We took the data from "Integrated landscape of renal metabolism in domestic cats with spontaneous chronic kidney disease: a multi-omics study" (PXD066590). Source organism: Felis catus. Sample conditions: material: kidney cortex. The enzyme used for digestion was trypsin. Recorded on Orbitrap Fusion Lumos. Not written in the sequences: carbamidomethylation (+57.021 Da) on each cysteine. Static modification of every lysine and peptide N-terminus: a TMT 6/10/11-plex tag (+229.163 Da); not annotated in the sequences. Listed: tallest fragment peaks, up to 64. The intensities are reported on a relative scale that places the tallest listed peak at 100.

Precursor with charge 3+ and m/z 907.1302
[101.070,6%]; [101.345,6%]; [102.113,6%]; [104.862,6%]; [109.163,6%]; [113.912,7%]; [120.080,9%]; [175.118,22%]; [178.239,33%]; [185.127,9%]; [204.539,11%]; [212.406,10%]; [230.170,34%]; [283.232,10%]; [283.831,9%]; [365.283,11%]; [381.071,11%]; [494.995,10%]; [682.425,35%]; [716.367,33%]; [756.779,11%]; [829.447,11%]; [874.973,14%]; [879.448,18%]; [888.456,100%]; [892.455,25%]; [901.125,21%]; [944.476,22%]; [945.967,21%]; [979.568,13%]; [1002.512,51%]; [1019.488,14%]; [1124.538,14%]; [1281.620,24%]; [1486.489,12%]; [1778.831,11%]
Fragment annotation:
* 175.12 = y1 +R
* 682.43 = y6
* 888.46 = y17^2+
* 945.97 = y18^2+ +N(deam)
* 1002.51 = y19^2+ +I
* 1124.54 = y21^2+ +ED
* 716.37 = b4
* 829.45 = b5 +I
* 944.48 = b6 +N(deam)
* 1019.49 = b17^2+
* 979.57 = y9-NH3
* 879.45 = y17-H2O^2+
* 901.13 = precursor-H2O^3+
* 230.17 = cleaved tag
Putative peptide: LEEDIN(deam)SSMTNSTAASRPPVTLR - 0.90
PTMs: deamidation on N6; Formula: C110[13C]4H192N31[15N]O42S; Backbone bonds with an ion: 6 of 22; Source protein: K Homology domain-containing protein (PCBP1, A0ABI7ZIP3); Species: Felis catus; Precursor neutral mass: 2718.369 Da